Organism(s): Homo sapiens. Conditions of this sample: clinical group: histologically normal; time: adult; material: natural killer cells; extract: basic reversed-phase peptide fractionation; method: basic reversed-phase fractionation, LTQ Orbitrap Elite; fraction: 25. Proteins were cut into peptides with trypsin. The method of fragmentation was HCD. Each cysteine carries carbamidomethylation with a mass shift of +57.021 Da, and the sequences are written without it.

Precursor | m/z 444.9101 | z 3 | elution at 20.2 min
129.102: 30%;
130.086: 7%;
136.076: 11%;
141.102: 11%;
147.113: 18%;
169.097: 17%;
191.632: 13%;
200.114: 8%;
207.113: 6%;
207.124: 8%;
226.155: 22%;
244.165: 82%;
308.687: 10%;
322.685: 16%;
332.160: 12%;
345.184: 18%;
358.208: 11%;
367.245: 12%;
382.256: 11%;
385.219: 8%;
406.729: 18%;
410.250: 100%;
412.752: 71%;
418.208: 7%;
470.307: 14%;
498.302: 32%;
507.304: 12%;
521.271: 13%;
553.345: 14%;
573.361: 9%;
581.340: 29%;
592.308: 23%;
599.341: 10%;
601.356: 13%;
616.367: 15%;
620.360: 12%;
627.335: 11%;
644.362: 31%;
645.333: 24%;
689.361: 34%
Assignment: [Carbamyl]-RPIPHPAYNPK
Confidence: near certain, 99%
Other candidates: none
Precursor error: -1.0 ppm; Cleavages seen: 9 of 10; Precursor neutral mass: 1331.708 Da; Stretches of unproven order: P2-I3
Fragment ions:
129.102: 30% y1-H2O;
130.086: 7% y1-NH3;
136.076: 11% imm. Y;
141.102: 11% int. PA-CO;
147.113: 18% y1;
169.097: 17% int. PA;
191.632: 13% ?;
200.114: 8% b1;
207.113: 6% ?;
207.124: 8% ?;
226.155: 22% y2-H2O;
244.165: 82% y2;
308.687: 10% ?;
322.685: 16% b5 2+;
332.160: 12% int. PAY;
345.184: 18% y6 2+;
358.208: 11% y3;
367.245: 12% ?;
382.256: 11% a3;
385.219: 8% ?;
406.729: 18% b7 2+;
410.250: 100% b3;
412.752: 71% ?;
418.208: 7% ?;
470.307: 14% ?;
498.302: 32% ?;
507.304: 12% b4;
521.271: 13% y4;
553.345: 14% ?;
573.361: 9% ?;
581.340: 29% ?;
592.308: 23% y5;
599.341: 10% ?;
601.356: 13% ?;
616.367: 15% a5;
620.360: 12% ?;
627.335: 11% b5-NH3;
644.362: 31% b5;
645.333: 24% ?;
689.361: 34% y6